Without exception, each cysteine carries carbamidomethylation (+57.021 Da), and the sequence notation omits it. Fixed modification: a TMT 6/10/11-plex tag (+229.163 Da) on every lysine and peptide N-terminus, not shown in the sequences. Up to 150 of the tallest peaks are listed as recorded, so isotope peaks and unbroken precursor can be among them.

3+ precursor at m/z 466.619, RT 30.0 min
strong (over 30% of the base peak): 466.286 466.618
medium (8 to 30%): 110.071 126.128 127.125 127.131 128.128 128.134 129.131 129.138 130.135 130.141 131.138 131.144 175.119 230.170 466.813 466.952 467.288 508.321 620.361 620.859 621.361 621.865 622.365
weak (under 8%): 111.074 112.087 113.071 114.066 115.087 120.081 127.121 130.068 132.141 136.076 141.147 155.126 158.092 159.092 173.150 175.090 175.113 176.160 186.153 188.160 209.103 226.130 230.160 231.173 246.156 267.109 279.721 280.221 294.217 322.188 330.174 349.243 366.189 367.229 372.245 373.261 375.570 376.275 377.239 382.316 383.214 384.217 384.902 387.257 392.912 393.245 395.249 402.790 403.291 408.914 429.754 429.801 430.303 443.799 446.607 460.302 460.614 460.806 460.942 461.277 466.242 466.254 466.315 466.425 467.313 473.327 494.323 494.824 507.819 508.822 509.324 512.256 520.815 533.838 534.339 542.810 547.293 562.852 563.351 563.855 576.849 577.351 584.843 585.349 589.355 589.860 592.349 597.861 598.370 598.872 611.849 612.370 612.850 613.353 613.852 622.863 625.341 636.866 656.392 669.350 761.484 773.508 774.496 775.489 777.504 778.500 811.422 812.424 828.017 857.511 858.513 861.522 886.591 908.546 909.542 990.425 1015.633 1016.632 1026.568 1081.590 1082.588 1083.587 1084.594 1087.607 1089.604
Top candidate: KWLEHAR, 99%
Modifications: only the fixed ones; Calculated mass: 1396.8345 Da; Cleavages seen: 6 of 6; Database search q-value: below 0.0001; From protein: Delta-1-pyrroline-5-carboxylate dehydrogenase, mitochondrial (Aldh4a1, Q8CHT0); Order taken from the database: none
Fragment ions: 110.07: Imm-H; 111.07: Imm-H M+1; 112.09: Imm-R-NH3; 126.13: tag reporter; 127.12: tag reporter; 127.13: tag reporter; 127.13: tag reporter; 128.13: tag reporter; 128.13: tag reporter; 129.13: tag reporter; 129.14: tag reporter; 130.14: tag reporter; 130.14: tag reporter; 131.14: tag reporter; 131.14: tag reporter; 132.14: tag reporter M+1; 158.09: y1-NH3; 159.09: Imm-W; 175.12: y1; 230.17: whole tag; 231.17: whole tag M+1; 246.16: y2; 294.22: b1^2+; 366.19: y3-NH3; 383.21: y3; 384.22: y3 M+1; 387.26: b2^2+; 443.80: b3^2+; 460.61: parent-H2O^3+; 460.94: parent-NH3^3+; 461.28: parent-NH3^3+ M+1; 466.62: parent^3+; 466.95: parent^3+ M+1; 467.29: parent^3+ M+2; 508.32: b4^2+; 508.82: b4^2+ M+1; 509.32: b4^2+ M+2; 512.26: y4; 576.85: b5^2+; 577.35: b5^2+ M+1; 612.37: b6^2+; 625.34: y5; 773.51: b2; 811.42: y6; 812.42: y6 M+1; 886.59: b3; 1015.63: b4; 1016.63: b4 M+1

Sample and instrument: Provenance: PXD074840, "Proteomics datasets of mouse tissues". The sample material stems from Mus musculus. Sample details: strain: C57BL/6N; sex: male and female mixed in TMT set. Proteins were digested with trypsin. The peptide ions were fragmented by HCD; the mass spectrometer was Orbitrap Exploris 240.